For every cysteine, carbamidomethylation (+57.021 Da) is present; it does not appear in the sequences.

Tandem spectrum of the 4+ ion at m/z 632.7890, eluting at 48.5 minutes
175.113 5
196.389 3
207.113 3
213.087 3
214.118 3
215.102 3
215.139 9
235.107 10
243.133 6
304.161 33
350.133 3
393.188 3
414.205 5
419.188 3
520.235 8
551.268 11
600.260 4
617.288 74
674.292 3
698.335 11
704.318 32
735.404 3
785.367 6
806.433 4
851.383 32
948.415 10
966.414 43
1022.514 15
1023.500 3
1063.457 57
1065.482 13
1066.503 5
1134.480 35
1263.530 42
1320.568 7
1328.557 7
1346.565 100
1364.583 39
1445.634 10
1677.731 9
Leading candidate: RQEHFSYDAETVVDFSPTDER (almost certain, 99%)
Modified residues: none; Chemical formula: C109H158N30O40; Precursor mass error: +0.7 ppm; Explained intensity: 82%; Cleavages seen: 15 of 20; Protein match: Beta-xylosidase C-terminal Concanavalin A-like domain-containing protein (SMACR_07274, A0A8S8ZNQ9); Residues: 373-393; Measured neutral mass: 2527.127 Da; Order taken from the database: R1-E3, Y7-D8, A9-E10, E20-R21
Assignments:
175.113 5 n/a
196.389 3 n/a
207.113 3 internal FS-CO
213.087 3 n/a
214.118 3 n/a
215.102 3 internal VD
215.139 9 n/a
235.107 10 internal FS
243.133 6 n/a
304.161 33 y2
350.133 3 internal YDA
393.188 3 b6 2+
414.205 5 b3
419.188 3 y3
520.235 8 y4
551.268 11 b4
600.260 4 y5-NH3
617.288 74 y5
674.292 3 n/a
698.335 11 b5
704.318 32 y6
735.404 3 n/a
785.367 6 b6
806.433 4 n/a
851.383 32 y7
948.415 10 n/a
966.414 43 y8
1022.514 15 n/a
1023.500 3 n/a
1063.457 57 b8
1065.482 13 y9
1066.503 5 n/a
1134.480 35 n/a
1263.530 42 b10
1320.568 7 n/a
1328.557 7 n/a
1346.565 100 b11-H2O
1364.583 39 b11
1445.634 10 b12-H2O
1677.731 9 b14

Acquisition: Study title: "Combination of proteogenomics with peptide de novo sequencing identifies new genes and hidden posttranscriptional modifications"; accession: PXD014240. Origin (species): Sordaria macrospora. The sample: strain: R19027 (wild type); genotype: wild type; genome: PRJNA391581; material: mycelium; time: 7 days; medium: BMM liquid medium; method: trypsin digestion, pH 8. Proteins were proteolysed with trypsin.